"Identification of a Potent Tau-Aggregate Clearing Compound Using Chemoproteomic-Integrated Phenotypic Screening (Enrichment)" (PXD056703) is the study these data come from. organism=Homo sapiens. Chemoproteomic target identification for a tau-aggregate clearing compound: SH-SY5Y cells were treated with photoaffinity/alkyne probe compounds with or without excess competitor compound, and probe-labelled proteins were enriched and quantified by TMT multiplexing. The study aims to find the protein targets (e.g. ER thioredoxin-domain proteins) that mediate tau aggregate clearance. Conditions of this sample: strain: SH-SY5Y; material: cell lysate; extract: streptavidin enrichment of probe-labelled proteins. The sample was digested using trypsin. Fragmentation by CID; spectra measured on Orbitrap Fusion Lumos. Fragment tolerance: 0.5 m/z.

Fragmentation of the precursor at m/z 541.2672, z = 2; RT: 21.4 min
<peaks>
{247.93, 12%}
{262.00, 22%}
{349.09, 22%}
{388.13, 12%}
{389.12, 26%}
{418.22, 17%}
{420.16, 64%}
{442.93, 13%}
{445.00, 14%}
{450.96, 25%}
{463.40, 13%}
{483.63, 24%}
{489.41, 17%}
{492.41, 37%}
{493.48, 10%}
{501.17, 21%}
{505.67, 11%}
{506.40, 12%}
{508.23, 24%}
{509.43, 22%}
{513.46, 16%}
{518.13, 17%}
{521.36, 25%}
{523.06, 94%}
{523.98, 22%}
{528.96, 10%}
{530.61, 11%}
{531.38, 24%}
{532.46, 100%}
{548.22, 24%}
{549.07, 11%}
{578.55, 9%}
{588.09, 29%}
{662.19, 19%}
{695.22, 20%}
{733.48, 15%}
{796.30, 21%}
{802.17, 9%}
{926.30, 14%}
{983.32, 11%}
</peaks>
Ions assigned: 262.00 = y2, 349.09 = y3, 420.16 = y4, 548.22 = y5, 695.22 = y6, 796.30 = y7, 463.40 = y8++, 662.19 = b6, 532.46 = precursor-H2O++, 549.07 = y5 M+1
Proposed peptide: VGETFQASSR [high]
PTMs: none; Elemental formula: C45H72N14O17; Precursor mass error: -0.1 ppm; Intensity explained: 34%; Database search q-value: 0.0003; Protein match: Mothers against decapentaplegic homolog 9 (SMAD9, O15198); Protein's organism: Homo sapiens; Residues the ladder does not order: V1-G2, S9-R10